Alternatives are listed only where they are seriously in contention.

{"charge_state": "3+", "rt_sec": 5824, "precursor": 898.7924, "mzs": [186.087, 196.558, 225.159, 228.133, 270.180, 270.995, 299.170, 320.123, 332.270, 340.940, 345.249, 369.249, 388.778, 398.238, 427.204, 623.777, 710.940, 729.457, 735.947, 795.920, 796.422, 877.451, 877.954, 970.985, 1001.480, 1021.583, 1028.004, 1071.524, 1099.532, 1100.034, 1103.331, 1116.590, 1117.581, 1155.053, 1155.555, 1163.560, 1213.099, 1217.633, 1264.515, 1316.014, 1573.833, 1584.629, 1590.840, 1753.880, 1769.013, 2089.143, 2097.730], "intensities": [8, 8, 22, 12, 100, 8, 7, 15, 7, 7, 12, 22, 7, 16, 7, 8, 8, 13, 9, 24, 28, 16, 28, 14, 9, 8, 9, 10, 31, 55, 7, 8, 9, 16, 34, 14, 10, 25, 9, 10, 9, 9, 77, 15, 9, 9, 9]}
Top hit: GLVVQGSNGEYPYLTEEERVEVVK 90%
PTMs: none | Elemental formula: C119H188N30O41 | Explained intensity: 66% | Taxon: Sparus aurata | Measured neutral mass: 2693.355 Da
Peak assignments:
- y3, 345.249
- y6, 729.457
- y9, 1116.590
- y10, 1217.633
- y13, 1590.840
- y13²⁺, 795.920
- y14²⁺, 877.451
- y19²⁺, 1099.532
- y20²⁺, 1163.560
- y21²⁺, 1213.099
- b3, 270.180
- b4, 369.249
- y20-NH3²⁺, 1155.053
- internal-QG, 186.087
- internal-VQ, 228.133
- y13²⁺ iso1, 796.422
- y14²⁺ iso1, 877.954
- y19²⁺ iso1, 1100.034
- y20-NH3²⁺ iso1, 1155.555

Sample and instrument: Biological source: Sparus aurata. Sample conditions: material: liver; trial: overcrowding; time: 54 days. Protease: trypsin. Acquisition was done on Q Exactive.